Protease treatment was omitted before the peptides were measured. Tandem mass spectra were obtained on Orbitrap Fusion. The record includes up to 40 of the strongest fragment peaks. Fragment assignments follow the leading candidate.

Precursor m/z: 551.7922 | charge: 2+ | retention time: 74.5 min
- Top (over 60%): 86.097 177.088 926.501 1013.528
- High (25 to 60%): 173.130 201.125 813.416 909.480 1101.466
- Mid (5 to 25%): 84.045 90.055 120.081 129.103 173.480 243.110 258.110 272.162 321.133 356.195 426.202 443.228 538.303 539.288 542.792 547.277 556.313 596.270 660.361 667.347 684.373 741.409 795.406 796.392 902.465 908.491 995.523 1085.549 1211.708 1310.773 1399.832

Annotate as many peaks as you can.
84.045 is Imm-E-H2O, 86.097 is Imm-L/I, 90.055 is y1, 173.130 is a2, 177.088 is y2, 201.125 is b2, 243.110 is AGN internal, 258.110 is QE internal, 272.162 is b3, 356.195 is NLQ internal, 426.202 is b5-NH3, 443.228 is b5, 538.303 is b6-H2O, 539.288 is b6-NH3, 542.792 is prec-H2O^2, 547.277 is y5, 556.313 is b6, 660.361 is y6, 667.347 is b7-NH3, 684.373 is b7, 795.406 is b8-H2O, 796.392 is b8-NH3, 813.416 is b8, 902.465 is y9, 908.491 is b9-H2O, 909.480 is b9-NH3, 926.501 is b9, 995.523 is b10-H2O, 1013.528 is b10

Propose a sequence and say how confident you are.
SLAGNLQELSA (prob. 99%)

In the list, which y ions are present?
y1, y2, y5, y6 and y9.